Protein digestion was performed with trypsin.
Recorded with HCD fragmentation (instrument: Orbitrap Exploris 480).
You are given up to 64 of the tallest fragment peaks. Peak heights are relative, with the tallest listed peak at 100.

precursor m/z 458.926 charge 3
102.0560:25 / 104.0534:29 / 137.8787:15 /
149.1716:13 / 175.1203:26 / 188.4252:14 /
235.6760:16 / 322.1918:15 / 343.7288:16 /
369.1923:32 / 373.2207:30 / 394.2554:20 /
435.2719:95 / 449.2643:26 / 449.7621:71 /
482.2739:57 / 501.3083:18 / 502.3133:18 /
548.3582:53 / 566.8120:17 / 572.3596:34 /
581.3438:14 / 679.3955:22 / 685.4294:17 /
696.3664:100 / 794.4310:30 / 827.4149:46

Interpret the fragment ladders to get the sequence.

The precursor has m/z 458.926 and charge 3+, which gives a neutral mass of 1373.756 Da.

Starting from water plus a proton (19.018), the y series reads from the C-terminus:
y1 175.1203: +156.1025 = R
y2 322.1918: +147.0715 = F
y3 435.2719: +113.0801 = L/I
y4 548.3582: +113.0863 = L/I
y5 679.3955: +131.0373 = M
y6 794.4310: +115.0355 = D
Difference between MH+ and the last y ion: 580.33 = an unread stretch

b ladder (N-terminus first), start = proton (1.007):
b 369.1923: +368.1850 = an unread stretch
b 482.2739: +113.0816 = L/I
b 581.3438: +99.0699 = V
b 696.3664: +115.0226 = D
b 827.4149: +131.0485 = M

Combined: <gap 368.1850>LVDMLLFR. These steps give only the mass of each gap. Any L could be I.

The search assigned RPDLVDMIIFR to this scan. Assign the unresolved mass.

- RPD: calculated 368.181, observed 368.1850
Peptide mass: 1373.749 Da (calculated).

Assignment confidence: very high, 99%
Ions assigned:
ion	m/z
M immonium	104.0534
y1	175.1203
y2	322.1918
b3	369.1923
y3	435.2719
b4	482.2739
y4	548.3582
b5	581.3438
y5	679.3955
b6	696.3664
y6	794.4310
b7	827.4149